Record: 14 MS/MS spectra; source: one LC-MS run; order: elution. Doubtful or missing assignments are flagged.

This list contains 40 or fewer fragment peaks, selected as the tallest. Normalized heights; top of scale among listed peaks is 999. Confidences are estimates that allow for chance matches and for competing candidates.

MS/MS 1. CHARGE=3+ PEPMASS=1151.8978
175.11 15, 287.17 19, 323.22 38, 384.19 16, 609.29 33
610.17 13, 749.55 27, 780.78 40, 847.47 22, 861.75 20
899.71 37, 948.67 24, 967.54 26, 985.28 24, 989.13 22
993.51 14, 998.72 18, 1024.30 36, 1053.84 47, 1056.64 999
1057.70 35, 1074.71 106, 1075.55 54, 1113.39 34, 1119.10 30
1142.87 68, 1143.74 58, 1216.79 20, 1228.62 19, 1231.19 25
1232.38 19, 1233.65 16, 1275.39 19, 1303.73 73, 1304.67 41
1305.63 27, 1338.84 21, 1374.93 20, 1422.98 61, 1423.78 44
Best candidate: TGQPPQPAQSGQQPPRPPASPDEPSVAASSVGSSR selected as M+1 (prob. 85%) / none of these (prob. 15%)
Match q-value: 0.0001 | Protein: Microtubule cross-linking factor 2 (Mtcl2, E1U8D0) | Protein's organism: Mus musculus
Ions assigned:
b3 287.17
b4 384.19
b6 609.29
b6 isotope 610.17
y19 2+ 899.71
y32 3+ 1056.64
y22 2+ 1074.71
y25 2+ 1231.19
y13 1233.65
y27 2+ 1338.84

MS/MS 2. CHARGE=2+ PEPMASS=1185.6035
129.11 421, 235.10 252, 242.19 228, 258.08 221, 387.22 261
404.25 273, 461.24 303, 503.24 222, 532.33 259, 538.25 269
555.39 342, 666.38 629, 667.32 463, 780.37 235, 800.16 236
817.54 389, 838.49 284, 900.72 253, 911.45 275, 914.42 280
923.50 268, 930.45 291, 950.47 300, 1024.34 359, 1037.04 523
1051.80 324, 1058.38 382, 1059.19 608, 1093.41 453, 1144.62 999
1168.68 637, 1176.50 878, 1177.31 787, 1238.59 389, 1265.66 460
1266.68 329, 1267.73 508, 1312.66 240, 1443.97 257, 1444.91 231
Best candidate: ALLKEFDNSLSNKENYVQEK selected as M+1 (prob. 85%) / none of these (prob. 15%)
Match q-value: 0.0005 | Protein: Kinesin-like protein KIF23 (Kif23, E9Q5G3) | Protein's organism: Mus musculus
Ions assigned:
y1-H2O 129.11
y2-H2O 258.08
y3-NH3 387.22
y3 404.25
y4 503.24
b5-NH3 538.25
b5 555.39
y5 666.38
y6 780.37
b7 817.54
b8-NH3 914.42
y18 2+ 1093.41
p-H2O 2+ 1176.50
y10 1238.59

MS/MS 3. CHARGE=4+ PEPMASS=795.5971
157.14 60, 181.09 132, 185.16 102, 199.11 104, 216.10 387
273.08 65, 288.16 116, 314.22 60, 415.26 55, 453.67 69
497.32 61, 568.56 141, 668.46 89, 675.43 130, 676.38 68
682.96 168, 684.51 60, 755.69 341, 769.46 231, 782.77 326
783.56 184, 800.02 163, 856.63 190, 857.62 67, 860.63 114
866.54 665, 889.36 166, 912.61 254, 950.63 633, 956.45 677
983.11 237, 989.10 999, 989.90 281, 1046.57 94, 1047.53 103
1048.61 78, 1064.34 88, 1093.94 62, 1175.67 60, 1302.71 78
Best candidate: SQGGSS[Phospho]PLSRENSTFSINDAASHTSTMSSR (prob. 70%) / SQGGSSPLS[Phospho]RENSTFSINDAASHTSTMSSR (prob. 10%) / SQGGS[Phospho]SPLSRENSTFSINDAASHTSTMSSR (prob. 10%)
Protein: Signal-induced proliferation-associated 1-like protein 1 (Sipa1l1, Q8C0T5) | Protein's organism: Mus musculus
Ions assigned for the first candidate:
y1-H2O 157.14
b2-NH3 199.11
b2 216.10
b3 273.08
y8 2+ 453.67
y9 2+ 497.32
y11 2+ 568.56
y6 668.46
b13-H2O 2+ 675.43
y13 2+ 682.96
b13 2+ 684.51
y7 769.46
y15 2+ 782.77
y16 2+ 856.63
y24 3+ 866.54
y8-NH3 or y25-H3PO4 3+ 889.36
y18 2+ 950.63
b18-H2O 2+ or y28-H3PO4 3+ 956.45
y28 3+ 989.10
y10-H2O 1046.57
y10-NH3 1047.53
y10-NH3 isotope 1048.61
y10 1064.34
b21 2+ 1093.94

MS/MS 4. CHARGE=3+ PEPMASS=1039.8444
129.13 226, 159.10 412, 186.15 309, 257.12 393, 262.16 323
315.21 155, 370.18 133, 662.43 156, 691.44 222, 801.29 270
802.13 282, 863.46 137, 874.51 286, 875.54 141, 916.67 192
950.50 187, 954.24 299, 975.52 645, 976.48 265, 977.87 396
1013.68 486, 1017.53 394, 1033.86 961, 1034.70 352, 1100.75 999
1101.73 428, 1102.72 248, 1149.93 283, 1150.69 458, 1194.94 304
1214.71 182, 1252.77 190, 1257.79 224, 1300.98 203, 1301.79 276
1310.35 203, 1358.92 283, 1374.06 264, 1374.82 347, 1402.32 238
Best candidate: NAAIENDSVKPTRPSSNAIEFPDANCAGVK selected as M+2 (prob. 80%) / NAAIENDSVKPTRPSSN[Deamidated]AIEFPDANCAGVK selected as M+1 (prob. 5%)
Ions assigned for the first candidate:
y1-H2O or b3 2+ 129.13
b2 186.15
b3 257.12
b4 370.18
y7 662.43
y9 874.51
y9 isotope 875.54
y27 3+ 954.24
y28 3+ 977.87
y11 1150.69
y23 2+ 1194.94
y26 2+ 1374.06

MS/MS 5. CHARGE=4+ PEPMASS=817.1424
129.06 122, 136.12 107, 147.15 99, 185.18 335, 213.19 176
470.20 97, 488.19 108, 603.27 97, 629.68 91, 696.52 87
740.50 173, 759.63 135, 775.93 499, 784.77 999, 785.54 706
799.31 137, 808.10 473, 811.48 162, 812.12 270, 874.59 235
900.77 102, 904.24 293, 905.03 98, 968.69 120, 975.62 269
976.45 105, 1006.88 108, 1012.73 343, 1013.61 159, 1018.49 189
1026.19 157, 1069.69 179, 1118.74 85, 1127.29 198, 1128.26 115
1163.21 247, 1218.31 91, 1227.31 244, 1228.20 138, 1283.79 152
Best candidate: IVQGSDVLEADSDEPDDHRVSEPLAISNEK selected as M+1 (prob. 35%) / none of these (prob. 65%)
Ions assigned:
y1-H2O 129.06
y1 147.15
a2 185.18
b2 213.19
y16 3+ 603.27
y13 2+ 740.50
y16 2+ 904.24
y17 2+ 968.69
y27 3+ 975.62
y18 2+ 1026.19
y19 2+ 1069.69
y20 2+ or b11 1127.29
y22 2+ 1227.31
y23 2+ 1283.79

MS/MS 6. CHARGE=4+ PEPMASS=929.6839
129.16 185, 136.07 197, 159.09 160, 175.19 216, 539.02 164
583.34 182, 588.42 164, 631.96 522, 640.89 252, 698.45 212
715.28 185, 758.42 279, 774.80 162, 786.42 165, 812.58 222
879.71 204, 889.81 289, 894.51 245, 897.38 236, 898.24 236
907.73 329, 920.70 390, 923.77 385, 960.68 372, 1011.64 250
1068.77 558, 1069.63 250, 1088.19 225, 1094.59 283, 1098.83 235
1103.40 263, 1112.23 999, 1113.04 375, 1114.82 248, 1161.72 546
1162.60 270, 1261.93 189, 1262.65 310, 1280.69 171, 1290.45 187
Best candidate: TTDRSEESTSVSLVSDTDYDTQNSVSVLDAHTVR selected as M+1 (prob. 40%) / TTDRSEESTSVSLVSDTDYDTQ[Deamidated]NSVSVLDAHTVR (prob. 20%) / TTDRSEESTSVSLVSDTDYDTQN[Deamidated]SVSVLDAHTVR (prob. 20%) / none of these (prob. 20%)
Ions assigned for the first candidate:
Y immonium 136.07
y1 175.19
y5 583.34
b12 2+ or y17 3+ 640.89
y6 698.45
y21 3+ 774.80
b17-H2O 2+ or b17-NH3 2+ 889.81
b17 2+ 898.24
y17 2+ 960.68
y19 2+ 1068.77
b10 1094.59
y20 2+ 1112.23
y21 2+ 1161.72
y23 2+ 1261.93
b12-H2O 1262.65
b12 or y12-NH3 1280.69

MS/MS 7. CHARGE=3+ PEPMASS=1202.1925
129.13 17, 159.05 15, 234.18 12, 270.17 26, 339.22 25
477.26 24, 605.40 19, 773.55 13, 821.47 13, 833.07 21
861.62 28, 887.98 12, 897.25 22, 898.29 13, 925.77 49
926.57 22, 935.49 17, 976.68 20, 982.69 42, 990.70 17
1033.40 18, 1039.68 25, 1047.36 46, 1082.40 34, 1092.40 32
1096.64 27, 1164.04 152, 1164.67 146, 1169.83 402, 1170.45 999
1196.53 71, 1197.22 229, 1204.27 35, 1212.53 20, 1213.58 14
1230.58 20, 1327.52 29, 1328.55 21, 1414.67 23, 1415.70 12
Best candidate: RLS[Phospho]ENNCSLDDWEIGAGHLSSSAFNSEKNESK (prob. 80%) / RLSENNCS[Phospho]LDDWEIGAGHLSSSAFNSEKNESK (prob. 15%)
Protein: LIM domain and actin-binding protein 1 (Lima1, Q9ERG0) | Protein's organism: Mus musculus
Ions assigned for the first candidate:
W immonium 159.05
b2 270.17
b3-H3PO4 339.22
y4 477.26
y5 605.40
y7 821.47
y15 2+ 833.07
y16 2+ 861.62
y18 2+ 925.77
y8 935.49
b18 2+ 1039.68
b19-H3PO4 2+ 1047.36
y9 1082.40
p-H3PO4 3+ 1169.83
y22 2+ 1197.22
b10 1212.53
b10 isotope 1213.58
y13 1414.67

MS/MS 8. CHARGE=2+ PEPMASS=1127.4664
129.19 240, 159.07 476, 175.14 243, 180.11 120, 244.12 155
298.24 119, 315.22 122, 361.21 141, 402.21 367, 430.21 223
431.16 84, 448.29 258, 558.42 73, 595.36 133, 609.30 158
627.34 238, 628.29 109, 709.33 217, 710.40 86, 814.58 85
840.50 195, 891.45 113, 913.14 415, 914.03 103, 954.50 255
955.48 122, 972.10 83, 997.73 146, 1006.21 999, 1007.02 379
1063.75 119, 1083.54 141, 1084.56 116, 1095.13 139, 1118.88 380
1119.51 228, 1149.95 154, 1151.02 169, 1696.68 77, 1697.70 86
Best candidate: AGDWKCPNP[Oxidation]T[Dehydrated]CENMNFSWR (prob. 40%) / AGDWKCP[Oxidation]NPT[Dehydrated]CENMNFSWR (prob. 35%) / AGDWKCPNPTCE[Dehydrated]NM[Oxidation]NFSWR (prob. 5%) / none of these (prob. 20%)
Ions assigned for the first candidate:
b2 129.19
W immonium 159.07
y1 175.14
b3 244.12
y2 361.21
a4 402.21
b4 430.21
b4 isotope 431.16
y3 448.29
b5 558.42
y4 595.36
y5 709.33
y5 isotope 710.40
y6 840.50
y15 2+ 913.14
y7 954.50
y7 isotope 955.48
y16 2+ 1006.21
y17 2+ 1063.75
y8 1083.54
y8 isotope 1084.56
p-H2O 2+ 1118.88
y14 1696.68
y14 isotope 1697.70

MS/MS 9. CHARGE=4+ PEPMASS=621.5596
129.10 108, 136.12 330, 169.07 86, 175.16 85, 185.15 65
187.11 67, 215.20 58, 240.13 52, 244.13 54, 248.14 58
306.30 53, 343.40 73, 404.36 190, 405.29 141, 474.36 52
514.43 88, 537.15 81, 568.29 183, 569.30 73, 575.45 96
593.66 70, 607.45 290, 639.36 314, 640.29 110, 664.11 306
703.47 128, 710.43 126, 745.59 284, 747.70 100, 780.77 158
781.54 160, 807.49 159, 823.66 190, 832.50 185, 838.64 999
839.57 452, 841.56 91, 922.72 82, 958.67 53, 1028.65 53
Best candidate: FDRLPPRSEDIYADPAAYVMR selected as M+1 (prob. 99%)
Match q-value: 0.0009 | Protein: Pleckstrin homology domain-containing family A member 6 (Plekha6, Q7TQG1) | Protein's organism: Mus musculus
Ions assigned:
Y immonium 136.12
y1 175.16
y2 306.30
y7 2+ 404.36
y3 405.29
y4 568.29
y4 isotope 569.30
b10 2+ 607.45
y5 639.36
y5 isotope 640.29
b11 2+ 664.11
y6 710.43
b12 2+ 745.59
b13 2+ 780.77
y7 807.49
b14 2+ 838.64
b16 2+ 922.72

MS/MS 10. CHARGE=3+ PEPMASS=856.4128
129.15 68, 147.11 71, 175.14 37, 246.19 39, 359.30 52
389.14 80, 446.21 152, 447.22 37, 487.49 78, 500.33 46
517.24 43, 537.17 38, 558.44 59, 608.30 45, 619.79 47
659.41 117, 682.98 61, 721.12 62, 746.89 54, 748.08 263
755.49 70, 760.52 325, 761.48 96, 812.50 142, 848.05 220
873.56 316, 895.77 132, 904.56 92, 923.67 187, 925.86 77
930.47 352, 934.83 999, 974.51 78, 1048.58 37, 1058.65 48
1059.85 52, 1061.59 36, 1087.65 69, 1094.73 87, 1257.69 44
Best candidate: KKTDDDAEAICS[Dehydrated]M[Oxidation]CNALTTAQIVK (prob. 65%) / none of these (prob. 35%)
Ions assigned:
y1 147.11
y2 246.19
y3 359.30
y4 487.49
y5 558.44
y6 659.41
b14 2+ 755.49
y7 760.52
y7 isotope 761.48
b15 2+ 812.50
b16 2+ 848.05
y8 873.56
b17-H2O 2+ or b17-NH3 2+ 895.77
b17 2+ 904.56
b9 974.51
y10 1058.65
b10 1087.65

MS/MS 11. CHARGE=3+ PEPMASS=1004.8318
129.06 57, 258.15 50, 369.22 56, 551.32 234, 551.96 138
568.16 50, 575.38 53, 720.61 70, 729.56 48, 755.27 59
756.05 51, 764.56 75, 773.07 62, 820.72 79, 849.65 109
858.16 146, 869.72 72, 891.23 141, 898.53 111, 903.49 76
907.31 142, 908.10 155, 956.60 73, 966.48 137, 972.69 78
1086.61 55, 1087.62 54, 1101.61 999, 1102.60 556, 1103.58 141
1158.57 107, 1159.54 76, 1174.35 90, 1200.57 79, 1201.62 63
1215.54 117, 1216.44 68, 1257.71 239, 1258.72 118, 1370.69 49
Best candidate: QEQLS[Phospho]PRGQAGPPESLGVPTAQETSVLR (prob. 80%) / none of these (prob. 20%)
Ions assigned:
b2 258.15
y10 2+ 551.32
y5 575.38
y14-H2O 2+ 720.61
b15-H3PO4 2+ 773.07
b17-H3PO4 2+ 858.16
y17 2+ 891.23
y8 903.49
b17 2+ or b18-H3PO4 2+ 907.31
b9-H2O 1086.61
y10 1101.61
y10 isotope 1102.60
b10-NH3 1158.57
b10-NH3 isotope 1159.54
y23 2+ 1174.35
y11 1200.57
y11 isotope 1201.62
b11-NH3 1215.54
b11-NH3 isotope 1216.44
y12 1257.71
y12 isotope 1258.72

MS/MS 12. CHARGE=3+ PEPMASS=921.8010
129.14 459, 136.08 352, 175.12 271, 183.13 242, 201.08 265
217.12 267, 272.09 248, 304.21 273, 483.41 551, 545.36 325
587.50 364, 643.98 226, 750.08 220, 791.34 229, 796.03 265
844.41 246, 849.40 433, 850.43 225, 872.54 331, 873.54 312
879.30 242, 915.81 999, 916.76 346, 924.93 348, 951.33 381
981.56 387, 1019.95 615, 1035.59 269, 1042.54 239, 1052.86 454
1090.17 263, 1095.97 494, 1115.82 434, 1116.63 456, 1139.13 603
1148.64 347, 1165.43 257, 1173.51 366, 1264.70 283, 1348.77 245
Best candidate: FRGALPDDTEALQSLIDTHKEFMK selected as M+1 (prob. 90%)
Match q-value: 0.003 | Protein: Microtubule-actin cross-linking factor 1, isoforms 6/7 (Macf1, Q69ZZ9) | Protein's organism: Mus musculus
Ions assigned:
y1-H2O 129.14
b4 2+ 217.12
b2 304.21
b5 545.36
b11 2+ 587.50
b12 2+ 643.98
a8 844.41
b8 or y23 3+ 872.54
p-H2O 3+ 915.81
y8 1035.59
y9 1148.64
b11 1173.51
y11 1348.77

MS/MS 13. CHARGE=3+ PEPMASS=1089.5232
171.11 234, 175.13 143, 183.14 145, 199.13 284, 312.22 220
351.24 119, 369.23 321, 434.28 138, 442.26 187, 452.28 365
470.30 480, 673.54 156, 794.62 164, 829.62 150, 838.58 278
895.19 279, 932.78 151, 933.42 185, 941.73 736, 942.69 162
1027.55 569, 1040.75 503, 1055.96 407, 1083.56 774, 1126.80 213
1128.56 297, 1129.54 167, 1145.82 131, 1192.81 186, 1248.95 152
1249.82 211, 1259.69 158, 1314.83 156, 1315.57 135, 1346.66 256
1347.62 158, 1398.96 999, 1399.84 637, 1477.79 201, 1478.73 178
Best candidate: TPIGTPAMNMATPTPGHIMSMTPEQLQAWR selected as M+1 (prob. 40%) / TPIGTPAMN[Deamidated]MATPTPGHIMSMTPEQLQAWR (prob. 20%) / none of these (prob. 40%)
Ions assigned for the first candidate:
a2 171.11
y1 175.13
b2 199.13
b3 312.22
b4-H2O 351.24
b4 369.23
a5 or b9 2+ 442.26
b5-H2O 452.28
b5 470.30
y5 673.54
b17-H2O 2+ 829.62
b17 2+ 838.58
b18 2+ 895.19
y16 2+ 941.73
y8 1027.55
y18 2+ 1040.75
y29 3+ 1055.96
p-H2O 3+ 1083.56
y20 2+ 1126.80
y9 1128.56
y9 isotope 1129.54
y22 2+ 1248.95
y10 1259.69
y23 2+ 1314.83
y11 1346.66
y11 isotope 1347.62
y25 2+ 1398.96
y12 or y27 2+ 1477.79

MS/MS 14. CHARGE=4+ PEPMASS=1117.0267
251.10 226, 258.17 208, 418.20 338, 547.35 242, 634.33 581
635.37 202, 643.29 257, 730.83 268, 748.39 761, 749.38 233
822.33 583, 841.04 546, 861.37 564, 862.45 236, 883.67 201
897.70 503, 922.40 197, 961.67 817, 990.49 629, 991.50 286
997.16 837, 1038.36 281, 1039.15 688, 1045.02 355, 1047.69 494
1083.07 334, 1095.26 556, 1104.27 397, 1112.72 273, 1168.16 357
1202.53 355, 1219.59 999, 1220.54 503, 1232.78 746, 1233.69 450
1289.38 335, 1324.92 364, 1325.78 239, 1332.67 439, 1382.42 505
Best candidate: IHQMEENQHSTSEELQATLQELADLQQITQELNSENER selected as M+1 (prob. 55%) / IHQMEEN[Deamidated]QHSTSEELQATLQELADLQQITQELNSENER (prob. 10%) / IHQ[Deamidated]MEENQHSTSEELQATLQELADLQQITQELNSENER (prob. 5%) / none of these (prob. 30%)
Ions assigned for the first candidate:
b2 251.10
y3 418.20
y4 547.35
y5 634.33
y5 isotope 635.37
y12 2+ 730.83
y6 748.39
y6 isotope 749.38
b21 3+ 822.33
b14 2+ 841.04
y7 861.37
y7 isotope 862.45
b23 3+ 883.67
b15 2+ 897.70
b16 2+ 961.67
y8 990.49
y8 isotope 991.50
b17 2+ 997.16
b27 3+ 1045.02
b18 2+ 1047.69
b19 2+ 1104.27
p-H2O 4+ 1112.72
b20 2+ 1168.16
y10 1219.59
y10 isotope 1220.54
b21 2+ 1232.78
b22 2+ 1289.38
b23 2+ 1324.92
y11 1332.67
b24 2+ 1382.42

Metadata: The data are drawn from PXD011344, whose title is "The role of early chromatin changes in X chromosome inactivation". Species sampled: Mus musculus. Conditions of this sample: strain: TX1072 female embryonic stem cell line or derived clone; material: embryonic stem cell nuclear extract; extract: anti-FLAG immunoprecipitation, on-bead digest. Proteins were digested with trypsin. Fragment spectra were generated by HCD and measured on Orbitrap Fusion. Expect fragment mass errors of up to 0.5 m/z.